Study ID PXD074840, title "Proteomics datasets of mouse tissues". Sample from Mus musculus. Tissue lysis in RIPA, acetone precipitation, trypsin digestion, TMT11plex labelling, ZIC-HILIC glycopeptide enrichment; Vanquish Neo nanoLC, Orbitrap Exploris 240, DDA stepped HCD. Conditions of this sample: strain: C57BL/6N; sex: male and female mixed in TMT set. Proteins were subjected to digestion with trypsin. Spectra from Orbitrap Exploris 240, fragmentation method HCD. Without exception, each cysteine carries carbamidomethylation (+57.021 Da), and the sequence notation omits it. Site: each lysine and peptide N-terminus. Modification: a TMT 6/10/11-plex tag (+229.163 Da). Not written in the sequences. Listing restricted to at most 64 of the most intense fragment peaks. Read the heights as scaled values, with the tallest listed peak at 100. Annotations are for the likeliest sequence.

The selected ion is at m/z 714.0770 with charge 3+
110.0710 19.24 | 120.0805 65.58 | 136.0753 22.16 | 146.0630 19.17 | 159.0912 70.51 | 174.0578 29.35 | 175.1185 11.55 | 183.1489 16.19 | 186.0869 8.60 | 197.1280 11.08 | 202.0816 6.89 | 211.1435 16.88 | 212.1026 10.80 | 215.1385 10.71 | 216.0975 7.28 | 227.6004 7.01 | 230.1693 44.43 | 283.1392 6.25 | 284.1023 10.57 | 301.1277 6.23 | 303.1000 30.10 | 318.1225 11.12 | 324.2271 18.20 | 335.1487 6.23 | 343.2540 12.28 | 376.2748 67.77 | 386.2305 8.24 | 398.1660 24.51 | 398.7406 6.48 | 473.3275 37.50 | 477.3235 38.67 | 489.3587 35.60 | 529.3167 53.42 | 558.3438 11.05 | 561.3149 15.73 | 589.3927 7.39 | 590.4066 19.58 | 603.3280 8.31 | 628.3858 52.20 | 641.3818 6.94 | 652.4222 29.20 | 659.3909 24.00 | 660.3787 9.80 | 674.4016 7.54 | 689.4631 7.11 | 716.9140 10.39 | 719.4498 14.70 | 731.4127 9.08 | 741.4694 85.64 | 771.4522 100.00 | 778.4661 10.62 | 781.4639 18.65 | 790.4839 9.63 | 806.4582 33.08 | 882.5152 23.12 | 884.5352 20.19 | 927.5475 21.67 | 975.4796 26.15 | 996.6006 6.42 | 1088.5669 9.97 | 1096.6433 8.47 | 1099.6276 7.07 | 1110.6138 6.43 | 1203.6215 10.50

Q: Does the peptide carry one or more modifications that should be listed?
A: No, none.

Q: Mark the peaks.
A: 175.1185 [y1 +R], 335.1487 [y2 +C], 561.3149 [y4 +LI], 674.4016 [y5 +L], 771.4522 [y6 +P], 386.2305 [y6++], 884.5352 [y7 +I], 1099.6276 [y9 +SQ], 806.4582 [y13++], 343.2540 [b1 +L], 529.3167 [b3 +AD], 628.3858 [b4 +V], 741.4694 [b5 +L], 927.5475 [b6 +W], 318.1225 [y2-NH3], 1110.6138 [b8-H2O], 324.2271 [int. IPL], 159.0912 [imm. W], 230.1693 [intact tag]

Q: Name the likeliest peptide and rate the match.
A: LADVLWNSQIPLLICR
How sure: 0.99
Further peaks fit a co-eluting peptide: ITSEAEDLVANFFPK/3 at m/z 713.73, with 376.2748 [y1], 473.3275 [y2], 660.3787 [b4], 731.4127 [b5], 975.4796 [b7], 1088.5669 [b8]